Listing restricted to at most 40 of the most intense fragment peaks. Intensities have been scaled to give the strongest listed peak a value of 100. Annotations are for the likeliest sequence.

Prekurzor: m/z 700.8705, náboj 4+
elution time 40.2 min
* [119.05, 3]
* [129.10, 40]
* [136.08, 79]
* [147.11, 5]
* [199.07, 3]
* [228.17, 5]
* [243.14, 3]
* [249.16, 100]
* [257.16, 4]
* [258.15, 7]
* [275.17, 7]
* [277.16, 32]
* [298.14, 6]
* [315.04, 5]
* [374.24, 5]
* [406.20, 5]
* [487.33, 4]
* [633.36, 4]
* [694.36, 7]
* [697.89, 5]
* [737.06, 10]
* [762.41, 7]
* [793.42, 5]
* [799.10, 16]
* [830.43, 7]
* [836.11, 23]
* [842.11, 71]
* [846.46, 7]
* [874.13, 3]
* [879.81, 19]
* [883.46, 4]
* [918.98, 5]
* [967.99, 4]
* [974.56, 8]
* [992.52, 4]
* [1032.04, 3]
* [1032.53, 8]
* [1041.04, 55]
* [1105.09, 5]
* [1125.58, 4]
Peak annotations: 147.11 -> y1 +K; 275.17 -> y2 +Q; 374.24 -> y3 +V; 487.33 -> y4 +I; 846.46 -> y7 +TEE; 974.56 -> y8 +K; 633.36 -> y10++ +YK; 697.89 -> y11++ +E; 762.41 -> y12++ +E; 883.46 -> y14++ +NQ; 918.98 -> y15++ +A; 992.52 -> y16++ +F; 1041.04 -> y17++ +P; 694.36 -> y17+++; 1105.09 -> y18++ +K; 737.06 -> y18+++; 799.10 -> y20+++ +SV; 842.11 -> y21+++ +E; 879.81 -> y22+++ +L; 277.16 -> b2 +YL; 406.20 -> b3 +E; 129.10 -> y1-H2O; 257.16 -> y2-H2O; 258.15 -> y2-NH3; 1032.04 -> y17-H2O++; 1032.53 -> y17-NH3++; 249.16 -> a2; 228.17 -> VK internal; 243.14 -> LE internal; 136.08 -> Imm-Y
Putative IDs:
- YLESVKPFANQEEYKKTEEIVQK (very strong)
Mods: none
Chemical formula: C127H198N30O41
Calculated mass: 2799.4331 Da
Source protein: Peroxisomal carnitine O-octanoyltransferase (CROT, Q9UKG9)
Taxon: Homo sapiens
Measured neutral mass: 2799.453 Da
Order not shown by the fragments: S4-V5, N10-Q11, Y14-K15, T17-E19

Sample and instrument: The sample comes from Homo sapiens. Proteins were subjected to digestion with trypsin. Fragment ions were generated by HCD.